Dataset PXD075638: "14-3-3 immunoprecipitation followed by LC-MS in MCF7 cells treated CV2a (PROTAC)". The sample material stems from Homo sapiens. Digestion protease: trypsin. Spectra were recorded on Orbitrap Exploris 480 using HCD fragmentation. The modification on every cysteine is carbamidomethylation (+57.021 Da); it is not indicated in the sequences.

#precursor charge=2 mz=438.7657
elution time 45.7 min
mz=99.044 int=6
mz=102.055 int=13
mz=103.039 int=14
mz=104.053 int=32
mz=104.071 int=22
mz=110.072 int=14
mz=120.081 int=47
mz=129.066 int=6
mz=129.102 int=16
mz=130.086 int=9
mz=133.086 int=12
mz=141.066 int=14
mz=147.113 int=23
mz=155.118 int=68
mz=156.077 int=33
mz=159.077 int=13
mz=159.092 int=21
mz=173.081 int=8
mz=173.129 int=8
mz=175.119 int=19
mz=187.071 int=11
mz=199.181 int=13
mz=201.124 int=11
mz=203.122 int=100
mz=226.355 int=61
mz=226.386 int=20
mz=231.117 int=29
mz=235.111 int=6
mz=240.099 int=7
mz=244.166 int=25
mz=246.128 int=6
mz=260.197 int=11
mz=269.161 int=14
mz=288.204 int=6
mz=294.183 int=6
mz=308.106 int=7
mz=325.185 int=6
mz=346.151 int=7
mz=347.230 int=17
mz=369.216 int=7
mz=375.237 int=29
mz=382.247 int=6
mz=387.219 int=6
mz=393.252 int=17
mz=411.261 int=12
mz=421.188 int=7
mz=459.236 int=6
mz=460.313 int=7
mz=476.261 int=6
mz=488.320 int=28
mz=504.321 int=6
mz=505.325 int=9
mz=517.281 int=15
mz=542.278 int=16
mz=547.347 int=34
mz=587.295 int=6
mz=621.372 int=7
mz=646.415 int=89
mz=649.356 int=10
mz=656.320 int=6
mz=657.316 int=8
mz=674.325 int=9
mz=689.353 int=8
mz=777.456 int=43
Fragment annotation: 104.05: immonium M, 129.10: y_1-H2O, 130.09: y_1-NH3, 147.11: y_1, 203.12: a_2, 231.12: b_2, 260.20: y_2, 347.23: y_3, 460.31: y_4, 547.35: y_5, 646.42: y_6, 777.46: y_7
Top hit: VMVSISLK, 0.99
Calculated monoisotopic mass: 875.5150 Da
Bonds covered: 7 of 7
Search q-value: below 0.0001
Protein's organism: Homo sapiens
Order not shown by the fragments: none